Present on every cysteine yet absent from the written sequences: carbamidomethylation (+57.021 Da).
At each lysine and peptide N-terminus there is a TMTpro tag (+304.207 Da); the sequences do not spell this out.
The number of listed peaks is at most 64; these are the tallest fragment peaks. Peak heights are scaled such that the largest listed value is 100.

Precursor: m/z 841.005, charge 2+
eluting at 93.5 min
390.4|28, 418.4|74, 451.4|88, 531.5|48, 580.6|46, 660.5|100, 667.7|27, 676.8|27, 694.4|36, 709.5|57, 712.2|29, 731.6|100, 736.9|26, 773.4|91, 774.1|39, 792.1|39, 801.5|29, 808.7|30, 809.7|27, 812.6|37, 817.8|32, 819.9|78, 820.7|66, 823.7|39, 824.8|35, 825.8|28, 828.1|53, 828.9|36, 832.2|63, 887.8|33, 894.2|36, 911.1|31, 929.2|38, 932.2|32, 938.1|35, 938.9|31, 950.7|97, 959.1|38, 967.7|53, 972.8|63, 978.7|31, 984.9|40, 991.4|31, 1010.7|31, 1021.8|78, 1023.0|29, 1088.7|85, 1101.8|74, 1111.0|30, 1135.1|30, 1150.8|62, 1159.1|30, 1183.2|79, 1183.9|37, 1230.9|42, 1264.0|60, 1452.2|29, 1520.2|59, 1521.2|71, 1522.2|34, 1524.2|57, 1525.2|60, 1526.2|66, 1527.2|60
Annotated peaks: y1 = 451.4, y2 = 580.6, y3 = 709.5, y5 = 950.7, y6 = 1021.8, y7 = 1150.8, y8 = 1264.0, b1 = 418.4, b2 = 531.5, b3 = 660.5, b4 = 731.6, b6 = 972.8, b7 = 1101.8, b8 = 1230.9, a1 = 390.4, p-H2O^2 = 832.2, y6 isotope = 1023.0
What it could be:
  LLEALQEEK - near certain
Modified residues: only the fixed ones; Molecular formula: C63[13C]14H131N13[15N]4O23; Bonds covered: 7 of 8; Organism: Homo sapiens; Measured neutral mass: 1679.995 Da

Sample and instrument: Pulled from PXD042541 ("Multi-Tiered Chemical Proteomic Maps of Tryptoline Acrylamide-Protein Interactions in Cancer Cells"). The sample originates from Homo sapiens. The sample: strain: Ramos; material: cells. Digestion was done with trypsin. MS/MS fragmentation: CID. Fragment tolerance: 0.5 m/z.